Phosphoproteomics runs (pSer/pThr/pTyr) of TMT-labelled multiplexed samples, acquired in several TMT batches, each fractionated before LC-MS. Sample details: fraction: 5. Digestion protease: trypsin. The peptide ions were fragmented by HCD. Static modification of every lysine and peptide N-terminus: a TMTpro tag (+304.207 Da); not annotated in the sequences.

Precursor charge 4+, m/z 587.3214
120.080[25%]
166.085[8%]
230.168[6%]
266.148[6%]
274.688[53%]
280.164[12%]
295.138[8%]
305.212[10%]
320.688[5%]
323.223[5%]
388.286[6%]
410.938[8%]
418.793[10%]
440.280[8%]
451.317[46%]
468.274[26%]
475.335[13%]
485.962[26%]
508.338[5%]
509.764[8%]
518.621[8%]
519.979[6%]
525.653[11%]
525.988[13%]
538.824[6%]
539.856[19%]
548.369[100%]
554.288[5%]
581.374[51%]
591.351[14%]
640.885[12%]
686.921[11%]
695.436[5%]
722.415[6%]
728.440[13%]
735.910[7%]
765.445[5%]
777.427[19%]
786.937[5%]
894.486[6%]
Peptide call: VKLET(+79.97)PNT(+79.97)FPK
Conf.: 0.99
Competing matches: none in contention
Formula: C83[13C]21H173N17[15N]6O32P2
Calculated mass: 2345.2619 Da
Error: -2.3 ppm
Intensity explained: 60%
Bond coverage: 7 of 10
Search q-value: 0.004
Measured neutral mass: 2345.256 Da
Residues the ladder does not order: V1-K2, T5-N7
Ion assignments: 451.317 (y1 +K); 548.369 (y2 +P); 274.688 (y2++); 695.436 (y3 +F); 418.793 (b2++ +VK); 475.335 (b3++ +L); 539.856 (b4++ +E); 735.910 (b7++ +T(+79.97)PN); 581.374 (b5-H3PO4++); 686.921 (b7-H3PO4++); 777.427 (b8-H3PO4++); 120.080 (imm F); 305.212 (intact tag)